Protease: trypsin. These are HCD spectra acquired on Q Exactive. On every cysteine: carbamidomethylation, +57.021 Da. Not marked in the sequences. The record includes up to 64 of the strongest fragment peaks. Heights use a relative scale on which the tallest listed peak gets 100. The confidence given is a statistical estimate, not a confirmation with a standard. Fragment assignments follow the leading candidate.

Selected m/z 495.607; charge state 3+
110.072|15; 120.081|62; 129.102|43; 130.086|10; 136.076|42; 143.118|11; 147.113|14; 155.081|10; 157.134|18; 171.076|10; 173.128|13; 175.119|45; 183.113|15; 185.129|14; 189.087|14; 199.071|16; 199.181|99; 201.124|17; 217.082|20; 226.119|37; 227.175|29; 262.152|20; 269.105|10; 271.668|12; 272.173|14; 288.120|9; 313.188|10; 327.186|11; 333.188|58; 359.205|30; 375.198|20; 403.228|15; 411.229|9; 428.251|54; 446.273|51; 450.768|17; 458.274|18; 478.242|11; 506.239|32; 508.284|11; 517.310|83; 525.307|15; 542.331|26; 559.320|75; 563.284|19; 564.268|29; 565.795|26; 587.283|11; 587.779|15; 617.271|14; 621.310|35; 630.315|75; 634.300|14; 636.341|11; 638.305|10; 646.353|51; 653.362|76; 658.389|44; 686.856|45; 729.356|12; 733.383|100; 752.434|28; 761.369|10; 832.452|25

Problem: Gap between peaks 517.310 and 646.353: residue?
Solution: The difference is 129.043, which corresponds to glutamate (E), residue mass 129.043.

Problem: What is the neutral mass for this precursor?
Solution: 1483.799 Da [(m/z − 1.00728) × 3].

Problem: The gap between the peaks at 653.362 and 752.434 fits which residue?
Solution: Peak-to-peak difference 99.072; matches valine (V), residue mass 99.068.

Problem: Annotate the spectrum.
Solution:
175.119	y1
262.152	y2
333.188	y3
446.273	y4
517.310	y5
646.353	y6
733.383	y7
832.452	y8
428.251	b4
525.307	b5
653.362	b6
327.186	b6++
752.434	b7
411.229	b4-NH3
636.341	b6-NH3
288.120	internal SEA

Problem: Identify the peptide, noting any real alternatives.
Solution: KGELPQVSEALASR
Match confidence: 99%

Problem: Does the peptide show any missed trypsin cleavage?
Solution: Total missed: 1 (after K1).

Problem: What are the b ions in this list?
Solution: b4, b5, b6 and b7.

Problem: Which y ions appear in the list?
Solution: y1, y2, y3, y4, y5, y6, y7 and y8.

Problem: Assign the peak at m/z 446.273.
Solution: m/z 446.273 is assigned as y4, that is, the last 4 residues (LASR), charge 1+.